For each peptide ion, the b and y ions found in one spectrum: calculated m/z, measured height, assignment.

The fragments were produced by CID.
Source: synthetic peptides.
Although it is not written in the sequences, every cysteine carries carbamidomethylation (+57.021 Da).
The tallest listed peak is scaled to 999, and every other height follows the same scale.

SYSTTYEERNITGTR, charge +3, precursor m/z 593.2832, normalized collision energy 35
1344.607;1 "b11"
1231.523;2 "b10"
1117.480;1 "b9"
961.379;1 "b8"
845.905;9 "y14++"
832.336;2 "b7"
817.464;1 "y7"
802.365;2 "b14++"
764.374;999 "y13++"
751.842;1 "b13++"
723.331;23 "b12++"
720.857;117 "y12++"
703.293;6 "b6"
672.807;40 "b11++"
670.334;68 "y11++"
661.363;17 "y6"
619.810;84 "y10++"
616.265;20 "b10++"
559.243;16 "b9++"
547.320;10 "y5"
540.230;9 "b5"
538.278;40 "y9++"
473.757;27 "y8++"
439.182;3 "b4"
434.236;83 "y4"
409.236;9 "y7++"
338.135;15 "b3"
333.188;11 "y3"
331.185;1 "y6++"
276.167;1 "y2"
274.164;1 "y5++"
251.103;90 "b2"
217.622;1 "y4++"
175.119;1 "y1"

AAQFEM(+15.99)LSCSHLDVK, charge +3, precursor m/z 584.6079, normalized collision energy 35
1334.608;1 "y11"
1205.565;1 "y10"
1141.465;3 "b10"
1058.530;2 "y9"
1054.433;5 "b9"
945.446;7 "y8"
894.403;23 "b8"
858.414;11 "y7"
840.890;30 "y14++"
807.371;46 "b7"
805.371;549 "y13++"
803.355;24 "b14++"
753.821;499 "b13++"
741.342;999 "y12++"
698.383;53 "y6"
696.308;12 "b12++"
694.286;19 "b6"
667.808;226 "y11++"
639.766;12 "b11++"
611.351;20 "y5"
603.286;91 "y10++"
547.251;33 "b5"
529.769;58 "y9++"
474.292;6 "y4"
473.227;86 "y8++"
429.711;31 "y7++"
418.208;38 "b4"
361.208;9 "y3"
349.695;18 "y6++"
306.179;3 "y5++"
271.140;44 "b3"
246.181;164 "y2"
181.108;2 "y3++"

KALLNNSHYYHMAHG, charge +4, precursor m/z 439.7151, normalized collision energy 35
1216.495;1 "y10"
1204.611;1 "b10"
1102.452;1 "y9"
1041.548;1 "b9"
1015.420;3 "y8"
878.484;23 "b8"
878.361;23 "y7"
778.857;17 "y13++"
772.377;15 "b13++"
741.425;12 "b7"
722.315;581 "y12++"
715.298;35 "y6"
671.339;62 "b11++"
665.773;214 "y11++"
654.393;29 "b6"
608.751;106 "y10++"
602.809;67 "b10++"
560.940;68 "b14+++"
552.235;173 "y5"
551.730;165 "y9++"
543.253;999 "y14+++"
540.350;34 "b5"
521.277;46 "b9++"
519.574;504 "y13+++"
515.254;17 "b13+++"
508.214;424 "y8++"
491.575;10 "b12+++"
481.879;215 "y12+++"
447.895;70 "b11+++"
444.184;21 "y11+++"
439.746;3 "b8++"
439.684;3 "y7++"
415.176;246 "y4"
406.170;80 "y10+++"
402.208;12 "b10+++"
371.216;25 "b7++"
368.156;94 "y9+++"
358.153;24 "y6++"
347.854;2 "b9+++"
339.145;63 "y8+++"
327.700;14 "b6++"
313.223;29 "b3"
293.500;1 "b8+++"
293.459;1 "y7+++"
284.135;39 "y3"
276.621;42 "y5++"
270.679;5 "b5++"
239.104;5 "y6+++"
213.098;47 "y2"
208.092;7 "y4++"
200.139;13 "b2"
157.115;67 "b3++"

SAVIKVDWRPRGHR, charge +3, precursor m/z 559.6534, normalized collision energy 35
1365.775;1 "b12"
1306.724;1 "y10"
1178.629;1 "y9"
1152.652;1 "b10"
1055.600;4 "b9"
964.534;2 "y7"
899.499;2 "b8"
795.460;4 "y13++"
778.454;4 "y6"
759.942;50 "y12++"
751.921;139 "b13++"
713.419;344 "b7"
710.408;114 "y11++"
683.391;12 "b12++"
654.880;22 "b11++"
653.866;115 "y10++"
622.353;18 "y5"
598.392;29 "b6"
589.818;45 "y9++"
540.284;80 "y8++"
525.300;14 "y4"
499.324;7 "b5"
482.770;999 "y7++"
450.253;4 "b8++"
371.229;26 "b4"
369.199;7 "y3"
357.213;4 "b7++"
312.178;14 "y2"
311.680;14 "y5++"
263.154;3 "y4++"
258.145;50 "b3"
250.166;1 "b5++"
185.103;7 "y3++"
175.119;30 "y1"
159.076;1 "b2"

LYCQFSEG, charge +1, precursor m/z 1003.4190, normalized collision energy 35
928.387;999 "b7"
890.335;16 "y7"
799.344;230 "b6"
727.272;270 "y6"
712.312;448 "b5"
567.241;68 "y5"
565.244;110 "b4"
439.182;10 "y4"
437.185;36 "b3"
292.114;1 "y3"

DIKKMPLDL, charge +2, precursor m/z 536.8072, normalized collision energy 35
957.580;1 "y8"
941.512;46 "b8"
844.496;198 "y7"
826.486;88 "b7"
716.401;163 "y6"
713.401;64 "b6"
616.349;113 "b5"
588.306;61 "y5"
485.308;34 "b4"
479.294;999 "y8++"
471.260;859 "b8++"
457.266;254 "y4"
422.752;331 "y7++"
413.746;258 "b7++"
360.213;16 "y3"
357.213;58 "b3"
357.204;58 "b6++"
247.129;54 "y2"
243.158;25 "b4++"
229.118;63 "b2"

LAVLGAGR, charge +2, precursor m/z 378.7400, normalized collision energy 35
643.389;45 "y7"
582.361;8 "b7"
572.352;708 "y6"
525.340;38 "b6"
473.283;559 "y5"
454.302;52 "b5"
397.281;406 "b4"
360.199;999 "y4"
322.198;6 "y7++"
303.178;86 "y3"
286.679;238 "y6++"
284.197;460 "b3"
237.145;2 "y5++"
232.140;43 "y2"
185.128;393 "b2"
175.119;7 "y1"

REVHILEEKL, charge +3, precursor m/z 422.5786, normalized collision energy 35
1006.532;53 "b8"
881.509;1 "y7"
877.489;45 "b7"
748.446;59 "b6"
744.450;112 "y6"
635.362;143 "b5"
631.366;580 "y5"
567.817;434 "b9++"
555.314;7 "y9++"
522.278;999 "b4"
518.282;247 "y4"
503.769;405 "b8++"
490.792;136 "y8++"
441.258;27 "y7++"
439.248;336 "b7++"
389.239;155 "y3"
385.219;583 "b3"
374.727;179 "b6++"
372.729;227 "y6++"
318.185;478 "b5++"
316.187;40 "y5++"
286.151;136 "b2"
261.643;473 "b4++"
260.197;68 "y2"
195.123;6 "y3++"
132.102;91 "y1"

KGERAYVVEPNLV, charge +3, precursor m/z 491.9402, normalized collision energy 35
1032.547;4 "b9"
1003.546;1 "y9"
932.509;1 "y8"
903.505;2 "b8"
804.436;2 "b7"
769.445;1 "y7"
705.368;1 "b6"
678.867;999 "b12++"
673.359;18 "y12++"
670.377;127 "y6"
622.325;756 "b11++"
580.327;3 "y10++"
571.309;8 "y5"
565.304;17 "b10++"
542.305;10 "b5"
516.777;537 "b9++"
471.267;243 "b4"
452.256;36 "b8++"
442.266;49 "y4"
353.188;3 "b6++"
345.213;4 "y3"
315.166;1 "b3"
236.137;1 "b4++"
231.170;41 "y2"
186.124;1 "b2"
158.087;1 "b3++"

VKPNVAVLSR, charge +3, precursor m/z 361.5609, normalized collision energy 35
821.524;1 "b8"
708.440;72 "b7"
644.409;1 "y6"
609.372;198 "b6"
545.341;106 "y5"
538.335;162 "b5"
492.303;27 "y9++"
474.303;999 "y4"
454.782;22 "b9++"
439.266;18 "b4"
428.256;165 "y8++"
411.266;169 "b8++"
375.235;653 "y3"
354.724;155 "b7++"
325.223;7 "b3"
322.708;13 "y6++"
305.190;795 "b6++"
273.174;128 "y5++"
269.671;89 "b5++"
262.151;244 "y2"
237.655;198 "y4++"
228.171;54 "b2"
220.137;2 "b4++"
188.121;59 "y3++"
175.119;34 "y1"
163.115;1 "b3++"
114.589;1 "b2++"

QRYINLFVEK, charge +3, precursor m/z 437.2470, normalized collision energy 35
1034.578;1 "b8"
935.510;5 "b7"
862.503;1 "y7"
788.441;61 "b6"
749.419;126 "y6"
675.357;141 "b5"
635.376;199 "y5"
591.338;30 "y9++"
582.314;55 "b9++"
561.314;91 "b4"
522.292;607 "y4"
517.793;49 "b8++"
513.287;12 "y8++"
468.259;62 "b7++"
448.230;54 "b3"
431.755;999 "y7++"
394.724;176 "b6++"
375.224;522 "y3"
375.213;522 "y6++"
338.182;170 "b5++"
318.192;82 "y5++"
285.167;11 "b2"
281.161;38 "b4++"
276.155;41 "y2"
261.650;93 "y4++"
224.619;6 "b3++"
188.116;5 "y3++"
147.113;31 "y1"
143.087;1 "b2++"

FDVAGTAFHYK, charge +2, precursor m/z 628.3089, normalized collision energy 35
1109.505;105 "b10"
1108.542;31 "y10"
993.515;213 "y9"
946.442;203 "b9"
894.447;855 "y8"
823.410;999 "y7"
809.383;25 "b8"
766.388;226 "y6"
665.341;254 "y5"
662.314;35 "b7"
594.303;228 "y4"
591.277;46 "b6"
555.256;37 "b10++"
554.775;116 "y10++"
497.261;619 "y9++"
490.230;38 "b5"
447.235;175 "y3"
433.208;162 "b4"
412.208;54 "y7++"
362.171;270 "b3"
333.174;5 "y5++"
310.176;125 "y2"
263.103;237 "b2"